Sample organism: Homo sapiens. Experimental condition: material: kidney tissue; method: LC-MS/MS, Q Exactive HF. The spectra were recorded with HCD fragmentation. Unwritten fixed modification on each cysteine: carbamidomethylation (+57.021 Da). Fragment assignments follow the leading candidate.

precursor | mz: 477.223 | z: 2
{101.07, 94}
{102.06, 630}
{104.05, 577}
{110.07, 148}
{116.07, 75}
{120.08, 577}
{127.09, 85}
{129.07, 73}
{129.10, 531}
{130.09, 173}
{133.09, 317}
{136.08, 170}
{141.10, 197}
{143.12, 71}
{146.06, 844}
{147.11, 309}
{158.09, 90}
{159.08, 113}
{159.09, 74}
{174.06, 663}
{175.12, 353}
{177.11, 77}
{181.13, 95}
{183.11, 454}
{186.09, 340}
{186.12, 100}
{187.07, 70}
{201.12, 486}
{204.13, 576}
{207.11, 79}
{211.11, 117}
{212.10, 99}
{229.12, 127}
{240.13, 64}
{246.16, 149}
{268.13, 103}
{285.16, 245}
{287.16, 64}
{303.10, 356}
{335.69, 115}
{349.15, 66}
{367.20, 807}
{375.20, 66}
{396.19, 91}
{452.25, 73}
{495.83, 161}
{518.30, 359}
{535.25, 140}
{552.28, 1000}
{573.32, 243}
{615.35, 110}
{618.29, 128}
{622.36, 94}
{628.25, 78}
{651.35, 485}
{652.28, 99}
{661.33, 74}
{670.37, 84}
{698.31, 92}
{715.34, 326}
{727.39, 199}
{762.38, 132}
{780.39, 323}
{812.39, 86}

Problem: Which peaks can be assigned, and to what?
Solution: 147.11 (y1 +K), 204.13 (y2 +G), 367.20 (y3 +Y), 552.28 (y5 +GQ), 651.35 (y6 +V), 780.39 (y7 +E), 174.06 (b1 +(ac)-M), 303.10 (b2 +E), 129.10 (y1-H2O), 130.09 (y1-NH3), 186.12 (y2-H2O), 535.25 (y5-NH3), 268.13 (y5-NH3++), 762.38 (y7-H2O), 146.06 (a1), 158.09 (internal GQ-CO), 186.09 (internal GQ), 201.12 (internal EV-CO), 211.11 (internal EV-H2O), 229.12 (internal EV), 285.16 (internal VGQ), 349.15 (internal GQY), 101.07 (immonium Q), 102.06 (immonium E), 104.05 (immonium M), 136.08 (immonium Y)

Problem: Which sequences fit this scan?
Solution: (ac)-MEVGQYGK, secure

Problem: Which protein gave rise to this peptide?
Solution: Inositol hexakisphosphate kinase 1 (IP6K1, Q92551), residues 7 to 14.

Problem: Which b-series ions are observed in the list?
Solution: b1 and b2.